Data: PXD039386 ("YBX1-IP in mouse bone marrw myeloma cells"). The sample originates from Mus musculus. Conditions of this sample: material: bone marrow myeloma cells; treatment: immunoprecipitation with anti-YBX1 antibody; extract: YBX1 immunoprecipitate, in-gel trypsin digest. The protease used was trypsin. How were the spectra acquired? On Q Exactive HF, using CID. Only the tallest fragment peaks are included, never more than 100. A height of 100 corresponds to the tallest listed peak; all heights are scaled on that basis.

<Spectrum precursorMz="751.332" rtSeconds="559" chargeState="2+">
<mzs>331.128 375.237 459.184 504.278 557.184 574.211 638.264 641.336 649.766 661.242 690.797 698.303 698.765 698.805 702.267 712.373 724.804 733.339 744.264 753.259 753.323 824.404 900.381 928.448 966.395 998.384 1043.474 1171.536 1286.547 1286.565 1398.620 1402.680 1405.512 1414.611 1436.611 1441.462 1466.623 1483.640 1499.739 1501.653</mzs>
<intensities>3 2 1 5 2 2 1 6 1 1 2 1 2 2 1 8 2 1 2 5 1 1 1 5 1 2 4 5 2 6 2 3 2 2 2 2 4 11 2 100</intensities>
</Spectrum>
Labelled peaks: 331.128: b3, 375.237: y3, 459.184: b4, 504.278: y4, 557.184: b5-NH3, 574.211: b5, 641.336: y5, 661.242: b6, 698.805: y12-H2O²⁺, 712.373: y6, 928.448: y8, 998.384: b9, 1043.474: y9, 1171.536: y10, 1286.565: y11, 1414.611: y12, 1501.653: prec
Match: SQDQDSEAHELSR
Conf.: very high, 99%
Calculated monoisotopic mass: 1500.6441 Da
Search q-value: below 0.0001
Source protein: Zinc finger CCCH domain-containing protein 18 (Zc3h18, Q0P678)